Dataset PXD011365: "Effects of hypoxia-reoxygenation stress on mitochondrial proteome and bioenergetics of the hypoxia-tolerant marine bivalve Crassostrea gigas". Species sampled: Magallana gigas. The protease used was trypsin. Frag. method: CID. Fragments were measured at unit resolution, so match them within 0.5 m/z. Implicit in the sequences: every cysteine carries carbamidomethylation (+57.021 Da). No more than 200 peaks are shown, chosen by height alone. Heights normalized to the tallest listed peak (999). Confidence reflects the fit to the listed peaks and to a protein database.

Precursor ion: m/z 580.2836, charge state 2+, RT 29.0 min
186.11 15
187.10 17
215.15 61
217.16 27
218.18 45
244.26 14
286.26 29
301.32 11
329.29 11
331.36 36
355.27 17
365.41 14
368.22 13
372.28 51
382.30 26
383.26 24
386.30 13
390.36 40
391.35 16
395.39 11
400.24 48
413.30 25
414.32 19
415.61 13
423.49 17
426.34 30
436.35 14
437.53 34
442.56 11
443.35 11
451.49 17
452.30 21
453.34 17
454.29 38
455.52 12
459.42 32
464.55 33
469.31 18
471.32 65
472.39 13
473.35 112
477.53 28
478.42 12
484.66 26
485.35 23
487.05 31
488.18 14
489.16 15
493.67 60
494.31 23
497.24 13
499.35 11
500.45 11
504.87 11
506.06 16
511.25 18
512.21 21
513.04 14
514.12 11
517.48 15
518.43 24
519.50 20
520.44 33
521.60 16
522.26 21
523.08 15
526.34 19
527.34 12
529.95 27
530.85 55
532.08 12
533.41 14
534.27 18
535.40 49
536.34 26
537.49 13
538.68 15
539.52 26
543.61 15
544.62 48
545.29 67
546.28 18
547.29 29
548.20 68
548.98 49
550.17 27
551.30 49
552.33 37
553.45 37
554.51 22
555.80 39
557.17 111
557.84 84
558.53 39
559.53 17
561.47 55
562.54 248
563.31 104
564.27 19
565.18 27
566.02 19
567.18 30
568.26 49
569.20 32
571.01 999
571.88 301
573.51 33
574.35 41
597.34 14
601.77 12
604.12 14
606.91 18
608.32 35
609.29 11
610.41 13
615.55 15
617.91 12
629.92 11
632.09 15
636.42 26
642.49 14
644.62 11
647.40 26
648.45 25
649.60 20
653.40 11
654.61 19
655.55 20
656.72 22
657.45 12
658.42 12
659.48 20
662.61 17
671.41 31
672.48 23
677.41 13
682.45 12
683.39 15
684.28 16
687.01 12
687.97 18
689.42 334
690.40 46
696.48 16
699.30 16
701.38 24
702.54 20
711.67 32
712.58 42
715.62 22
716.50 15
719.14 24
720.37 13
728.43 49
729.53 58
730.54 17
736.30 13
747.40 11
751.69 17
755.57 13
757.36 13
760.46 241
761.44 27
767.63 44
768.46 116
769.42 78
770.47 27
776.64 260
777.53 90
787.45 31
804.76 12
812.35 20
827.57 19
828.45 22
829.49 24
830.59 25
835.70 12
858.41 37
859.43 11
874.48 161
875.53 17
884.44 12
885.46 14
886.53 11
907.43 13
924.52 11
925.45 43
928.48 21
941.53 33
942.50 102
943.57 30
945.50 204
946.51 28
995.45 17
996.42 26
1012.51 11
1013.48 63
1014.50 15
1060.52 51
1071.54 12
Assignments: 215.15 b2, 218.18 y2, 286.26 b3, 331.36 y3, 372.28 a4, 382.30 b4-H2O, 400.24 b4, 454.29 b5-NH3, 459.42 y4, 471.32 b5, 472.39 b5 iso1, 473.35 y9++, 568.26 b6-H2O, 571.01 prec-H2O++, 574.35 y5, 671.41 y6-H2O, 689.42 y6, 690.40 y6 iso1, 701.38 b7, 760.46 y7, 761.44 y7 iso1, 874.48 y8, 875.53 y8 iso1, 925.45 b9-NH3, 928.48 y9-NH3, 942.50 b9, 943.57 b9 iso1, 945.50 y9, 946.51 y9 iso1, 1013.48 b10, 1014.50 b10 iso1, 1060.52 y10
Leading candidate: VDANADDQIAK
How sure: near certain
Alternative assignments: n/a
Theoretical neutral mass: 1158.5517 Da
Intensity explained: 39%
Backbone bonds with an ion: 10 of 10
From protein: Glucose-regulated protein 94 (GRP94, A5LGG7)
Organism: Magallana gigas
Measured neutral mass: 1158.553 Da